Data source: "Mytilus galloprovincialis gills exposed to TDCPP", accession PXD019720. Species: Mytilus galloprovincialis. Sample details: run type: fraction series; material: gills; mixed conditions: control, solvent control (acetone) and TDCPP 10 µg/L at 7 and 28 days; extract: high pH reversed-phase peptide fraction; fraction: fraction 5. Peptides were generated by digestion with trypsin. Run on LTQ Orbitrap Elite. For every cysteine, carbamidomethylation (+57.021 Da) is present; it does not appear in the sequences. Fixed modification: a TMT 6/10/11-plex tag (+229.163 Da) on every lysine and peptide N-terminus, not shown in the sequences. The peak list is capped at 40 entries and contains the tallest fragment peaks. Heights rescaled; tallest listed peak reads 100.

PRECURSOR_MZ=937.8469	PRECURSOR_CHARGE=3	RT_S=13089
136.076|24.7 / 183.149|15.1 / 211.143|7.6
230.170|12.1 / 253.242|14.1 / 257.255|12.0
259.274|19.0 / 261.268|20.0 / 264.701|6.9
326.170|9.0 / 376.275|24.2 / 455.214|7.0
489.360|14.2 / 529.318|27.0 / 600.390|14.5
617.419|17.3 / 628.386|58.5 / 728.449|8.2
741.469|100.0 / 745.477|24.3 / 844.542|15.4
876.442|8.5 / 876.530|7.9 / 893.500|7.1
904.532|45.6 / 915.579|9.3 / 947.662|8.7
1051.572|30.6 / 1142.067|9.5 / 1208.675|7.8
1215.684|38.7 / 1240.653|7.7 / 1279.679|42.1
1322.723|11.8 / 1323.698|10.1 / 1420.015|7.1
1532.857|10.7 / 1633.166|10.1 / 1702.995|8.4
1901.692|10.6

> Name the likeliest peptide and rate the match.
GLEVIYM[+15.9949]IDPIDEYAVQQLK
Estimated probability: 99%

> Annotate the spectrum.
b5 (741.469) | b4 (628.386) | b6 (904.532) | b9 (1279.679) | b9-CH4SO (1215.684) | b7 (1051.572) | b3 (529.318) | Imm-Y (136.076) | y4 (745.477) | y1 (376.275) | y3 (617.419) | y5 (844.542) | int. PI-CO (183.149) | y3-NH3 (600.390) | y2 (489.360) | tag ion (230.170) | y9 (1322.723) | y11 (1532.857) | y6 (915.579) | int. IDP (326.170) | y4-NH3 (728.449) | int. PI (211.143) | int. PIDE (455.214)

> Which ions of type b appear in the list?
b3, b4, b5, b6, b7 and b9.

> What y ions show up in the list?
y1, y2, y3, y4, y5, y6, y9 and y11.

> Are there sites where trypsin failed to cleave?
No site was missed.

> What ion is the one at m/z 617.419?
m/z: 617.419 | Ion: y3 | Description: the last 3 residues (QLK), charge 1+